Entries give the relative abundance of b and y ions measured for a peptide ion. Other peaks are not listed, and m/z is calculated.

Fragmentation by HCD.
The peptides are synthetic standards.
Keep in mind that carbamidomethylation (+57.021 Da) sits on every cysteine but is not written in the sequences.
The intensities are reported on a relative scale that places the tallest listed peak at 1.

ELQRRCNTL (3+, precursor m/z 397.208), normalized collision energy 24
132.102:0.61 y(1)
233.150:0.18 y(2)
332.166:0.68 y(5)²⁺
371.193:0.04 b(3)
410.216:0.11 y(6)²⁺
422.216:0.07 b(6)²⁺
474.246:0.64 y(7)²⁺
479.238:0.54 b(7)²⁺
529.762:1.00 b(8)²⁺
530.788:0.32 y(8)²⁺

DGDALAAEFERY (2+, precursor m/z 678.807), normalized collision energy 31
173.056:0.09 b(2)
182.081:0.34 y(1)
288.083:0.51 b(3)
338.182:0.09 y(2)
359.120:0.59 b(4)
467.225:0.05 y(3)
472.204:0.18 b(5)
543.241:0.07 b(6)
614.293:0.22 y(4)
743.336:0.24 y(5)
814.373:0.60 y(6)
885.410:1.00 y(7)
998.494:0.30 y(8)
1069.531:0.07 y(9)
1184.558:0.02 y(10)

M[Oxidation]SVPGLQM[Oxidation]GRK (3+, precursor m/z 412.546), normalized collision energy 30
147.113:0.03 y(1)
235.075:0.10 b(2)
334.143:0.08 b(3)
360.235:0.05 y(3)
374.710:0.03 y(6)²⁺
403.221:0.07 y(7)²⁺
451.747:1.00 y(8)²⁺
488.217:0.02 b(5)
501.282:0.03 y(9)²⁺
507.271:0.08 y(4)
635.329:0.07 y(5)
748.413:0.02 y(6)
805.435:0.07 y(7)
902.488:0.04 y(8)

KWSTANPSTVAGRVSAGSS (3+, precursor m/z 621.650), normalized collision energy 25
106.050:0.47 y(1)
193.082:0.26 y(2)
321.140:0.16 y(4)
393.201:0.16 b(7)²⁺
396.204:0.11 y(9)²⁺
408.173:0.11 y(5)
436.717:0.16 b(8)²⁺
445.738:0.11 y(10)²⁺
496.262:0.11 y(11)²⁺
536.775:0.16 b(10)²⁺
572.293:0.26 b(11)²⁺
574.298:0.11 b(5)
588.304:0.16 y(13)²⁺
663.342:0.11 y(7)
688.341:0.74 b(6)
720.363:0.95 y(8)
728.389:0.21 b(14)²⁺
771.905:0.47 b(15)²⁺
791.401:1.00 y(9)
807.423:0.42 b(16)²⁺
835.934:0.58 b(17)²⁺
867.924:0.11 y(18)²⁺
879.450:0.47 b(18)²⁺
890.469:0.32 y(10)
973.474:0.26 b(9)
991.517:0.42 y(11)
1072.542:0.11 b(10)

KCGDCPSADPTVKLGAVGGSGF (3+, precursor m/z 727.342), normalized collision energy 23
166.086:0.85 y(1)
223.108:0.89 y(2)
289.133:0.04 b(2)
310.140:0.22 y(3)
367.161:0.11 y(4)
403.152:0.15 b(7)²⁺
424.183:0.44 y(5)
438.671:0.04 b(8)²⁺
461.181:0.15 b(4)
496.184:0.44 b(9)²⁺
523.251:0.19 y(6)
544.710:0.07 b(10)²⁺
594.288:0.07 y(7)
595.234:0.11 b(11)²⁺
595.332:0.89 y(13)²⁺
621.212:0.33 b(5)
644.768:0.15 b(12)²⁺
651.310:0.11 y(8)
652.846:0.07 y(14)²⁺
764.394:0.15 y(9)
765.358:0.15 b(14)²⁺
780.407:0.04 y(17)²⁺
793.869:0.15 b(15)²⁺
805.297:0.07 b(7)
829.387:0.30 b(16)²⁺
876.334:0.30 b(8)
878.921:0.63 b(17)²⁺
892.489:0.33 y(10)
907.432:0.22 b(18)²⁺
935.943:0.37 b(19)²⁺
979.459:0.56 b(20)²⁺
991.361:1.00 b(9)
991.557:0.11 y(11)
1007.970:0.52 b(21)²⁺
1092.605:0.07 y(12)
1189.658:0.26 y(13)
1288.530:0.22 b(12)
1304.684:0.04 y(14)

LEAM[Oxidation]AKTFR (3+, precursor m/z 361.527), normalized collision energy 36
175.119:0.57 y(1)
243.134:0.05 b(2)
276.169:0.09 y(4)²⁺
311.687:0.11 y(5)²⁺
322.187:0.24 y(2)
385.205:0.08 y(6)²⁺
420.723:0.03 y(7)²⁺
423.235:1.00 y(3)
551.330:0.58 y(4)
622.367:0.80 y(5)
769.403:0.02 y(6)

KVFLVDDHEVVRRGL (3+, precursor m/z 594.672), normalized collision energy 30
132.102:0.02 y(1)
228.171:0.06 b(2)
350.235:0.01 y(6)²⁺
375.239:0.02 b(3)
483.286:0.38 y(8)²⁺
488.323:0.02 b(4)
540.799:0.15 y(9)²⁺
598.313:0.08 y(10)²⁺
647.847:0.20 y(11)²⁺
704.389:0.23 y(12)²⁺
777.923:1.00 y(13)²⁺
817.445:0.03 b(7)
827.457:0.42 y(14)²⁺

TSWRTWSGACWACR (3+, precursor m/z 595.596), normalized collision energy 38
175.119:0.58 y(1)
189.087:0.18 b(2)
335.150:0.25 y(2)
376.652:0.07 y(5)²⁺
406.187:0.97 y(3)
531.267:0.14 b(4)
592.266:1.00 y(4)
632.315:0.08 b(5)
705.811:0.08 y(11)²⁺
752.297:0.58 y(5)
798.851:0.33 y(12)²⁺
818.394:0.09 b(6)
823.334:0.13 y(6)
842.367:0.17 y(13)²⁺
880.355:0.23 y(7)
905.426:0.04 b(7)
962.448:0.23 b(8)
967.387:0.17 y(8)
1033.485:0.15 b(9)
1153.467:0.03 y(9)
1193.516:0.05 b(10)
1254.514:0.05 y(10)

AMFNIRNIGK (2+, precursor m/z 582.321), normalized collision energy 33
147.113:0.24 y(1)
203.085:0.31 b(2)
204.134:0.34 y(2)
294.185:0.03 y(5)²⁺
317.218:0.05 y(3)
350.153:0.04 b(3)
350.727:0.01 y(6)²⁺
407.748:0.05 y(7)²⁺
424.216:0.01 b(7)²⁺
431.261:0.04 y(4)
464.196:0.04 b(4)
481.283:0.44 y(8)²⁺
546.803:0.28 y(9)²⁺
577.280:0.01 b(5)
587.362:0.24 y(5)
700.446:0.21 y(6)
733.381:0.08 b(6)
814.489:0.60 y(7)
847.424:0.25 b(7)
960.508:0.15 b(8)
961.558:1.00 y(8)
1017.530:0.15 b(9)
1092.598:0.04 y(9)

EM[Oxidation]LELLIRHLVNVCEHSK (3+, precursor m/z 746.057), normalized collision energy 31
147.113:0.05 y(1)
234.145:0.08 y(2)
277.085:0.12 b(2)
371.204:0.05 y(3)
390.169:0.03 b(3)
437.198:0.01 y(7)²⁺
500.246:0.01 y(4)
576.316:0.05 b(9)²⁺
611.803:0.03 y(10)²⁺
632.858:0.05 b(10)²⁺
660.277:0.03 y(5)
689.854:0.08 y(11)²⁺
746.396:1.00 y(12)²⁺
759.345:0.01 y(6)
802.938:0.12 y(13)²⁺
859.480:0.15 y(14)²⁺
873.388:0.11 y(7)
924.001:0.17 y(15)²⁺
972.457:0.11 y(8)
980.543:0.22 y(16)²⁺
1014.565:0.03 b(8)
1085.541:0.02 y(9)

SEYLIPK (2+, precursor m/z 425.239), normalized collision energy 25
147.113:0.05 y(1)
217.082:0.54 b(2)
244.166:1.00 y(2)
317.202:0.07 y(5)²⁺
357.250:0.17 y(3)
380.145:0.17 b(3)
470.334:0.15 y(4)
493.229:0.09 b(4)
606.313:0.01 b(5)
633.397:0.92 y(5)
762.440:0.06 y(6)

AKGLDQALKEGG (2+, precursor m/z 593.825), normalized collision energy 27
133.061:0.05 y(2)
200.139:0.59 b(2)
257.161:0.06 b(3)
262.103:0.15 y(3)
370.245:0.11 b(4)
390.198:0.55 y(4)
463.277:0.05 b(9)²⁺
485.272:0.36 b(5)
503.282:0.22 y(5)
527.798:0.80 b(10)²⁺
556.309:0.31 b(11)²⁺
558.306:0.44 y(11)²⁺
574.320:0.22 y(6)
613.330:0.09 b(6)
684.367:0.23 b(7)
702.378:0.29 y(7)
797.452:0.49 b(8)
817.405:0.35 y(8)
925.547:0.30 b(9)
930.489:0.10 y(9)
987.511:1.00 y(10)
1054.589:0.02 b(10)